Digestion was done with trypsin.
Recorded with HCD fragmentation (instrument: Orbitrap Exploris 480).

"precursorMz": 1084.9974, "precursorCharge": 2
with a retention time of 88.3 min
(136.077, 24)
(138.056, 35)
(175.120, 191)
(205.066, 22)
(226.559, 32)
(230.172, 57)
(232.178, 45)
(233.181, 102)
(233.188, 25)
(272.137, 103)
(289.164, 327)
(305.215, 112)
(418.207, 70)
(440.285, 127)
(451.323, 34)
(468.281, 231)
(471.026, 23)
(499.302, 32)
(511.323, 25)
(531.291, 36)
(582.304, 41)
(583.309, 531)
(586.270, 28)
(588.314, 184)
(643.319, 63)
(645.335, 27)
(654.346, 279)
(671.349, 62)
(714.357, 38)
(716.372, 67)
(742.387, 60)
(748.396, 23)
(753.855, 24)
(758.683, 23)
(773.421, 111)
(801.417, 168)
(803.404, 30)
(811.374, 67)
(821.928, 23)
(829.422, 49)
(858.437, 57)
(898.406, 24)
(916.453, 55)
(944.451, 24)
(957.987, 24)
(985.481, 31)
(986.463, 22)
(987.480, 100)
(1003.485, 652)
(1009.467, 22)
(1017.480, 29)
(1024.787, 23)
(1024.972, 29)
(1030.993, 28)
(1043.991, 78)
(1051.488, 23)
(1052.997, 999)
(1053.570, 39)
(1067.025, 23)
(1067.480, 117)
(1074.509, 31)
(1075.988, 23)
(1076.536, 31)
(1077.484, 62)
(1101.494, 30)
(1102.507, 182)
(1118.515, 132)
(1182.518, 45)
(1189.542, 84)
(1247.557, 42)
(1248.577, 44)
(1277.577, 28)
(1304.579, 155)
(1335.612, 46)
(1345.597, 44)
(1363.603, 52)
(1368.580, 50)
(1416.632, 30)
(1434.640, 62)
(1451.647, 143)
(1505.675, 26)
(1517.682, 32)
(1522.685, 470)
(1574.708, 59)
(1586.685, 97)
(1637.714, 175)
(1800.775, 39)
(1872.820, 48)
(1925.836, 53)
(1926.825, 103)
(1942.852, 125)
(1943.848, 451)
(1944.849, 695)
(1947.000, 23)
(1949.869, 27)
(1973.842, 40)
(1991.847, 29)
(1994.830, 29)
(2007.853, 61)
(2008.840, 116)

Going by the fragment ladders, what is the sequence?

Since the precursor at m/z 1084.9974 has charge 2+, its neutral mass is 2167.980 Da.

Here is the y series, read from the C-terminus and starting from water plus a proton (19.018):
y1 175.120: +156.102 = R
y2 289.164: +114.044 = N
y3 418.207: +129.043 = E
y4 531.291: +113.084 = L/I
y5 588.314: +57.023 = G
y? 1067.480: +479.166 = residues not identified by this step
y? 1182.518: +115.038 = D
y? 1368.580: +186.062 = possibly W, or A + D, or E + G (order not shown)
y? 1586.685: +218.105 = possibly A + F (order not shown)
Remainder from the last y ion to MH+: 582.30 = possibly D + Y, or F + M, or M + M(+15.99), after taking off the terminal +304.21 (order not shown)

We read the b series from the N-terminus, starting from a proton (1.007):
b1 468.281: +467.274 = Y with the terminal +304.21
b2 583.309: +115.028 = D
b3 654.346: +71.037 = A
b4 801.417: +147.071 = F
b5 858.437: +57.020 = G
b6 987.480: +129.043 = E
b7 1102.507: +115.027 = D
b8 1189.542: +87.035 = S
b10 1363.603: +174.061 = possibly A + C, or S + S (order not shown)
b11 1434.640: +71.037 = A

b 1434.640 plus y 588.314 differs from the neutral mass plus two protons by 147.04 = M(+15.99)

Result: (+304.21)-YDAFGEDS(174.061 Da)AM(+15.99)GLENR, incomplete where a mass is shown. L is written for L/I.

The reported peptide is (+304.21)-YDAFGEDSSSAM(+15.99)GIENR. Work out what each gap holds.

- SS: calculated 174.064, observed 174.061
Whole peptide: calculated 2167.965 Da, measured 2167.980.

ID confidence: secure
Peak labels: imm(Y) at 136.077; y(1) at 175.120; y(2)-NH3 at 272.137; y(2) at 289.164; cleaved tag at 305.215; y(3) at 418.207; a(1) at 440.285; b(1) at 468.281; y(4) at 531.291; b(2) at 583.309; y(5) at 588.314; b(3) at 654.346; y(6)-CH4SO at 671.349; y(7)-CH4SO at 742.387; a(4) at 773.421; b(4) at 801.417; y(8)-CH4SO at 829.422; b(5) at 858.437; y(9)-CH4SO at 916.453; b(6) at 987.480; y(10)-CH4SO at 1003.485; p-CH4SO 2+ at 1052.997; y(10) at 1067.480; a(7) at 1074.509; p-H2O 2+ at 1075.988; b(7) at 1102.507; y(11)-CH4SO at 1118.515; y(11) at 1182.518; b(8) at 1189.542; y(12)-CH4SO at 1247.557; y(13)-CH4SO at 1304.579; a(10) at 1335.612; b(10)-H2O at 1345.597; b(10) at 1363.603; y(13) at 1368.580; b(11)-H2O at 1416.632; b(11) at 1434.640; y(14)-CH4SO at 1451.647; b(12)-CH4SO at 1517.682; y(15)-CH4SO at 1522.685; b(13)-CH4SO at 1574.708; y(15) at 1586.685; y(16)-CH4SO at 1637.714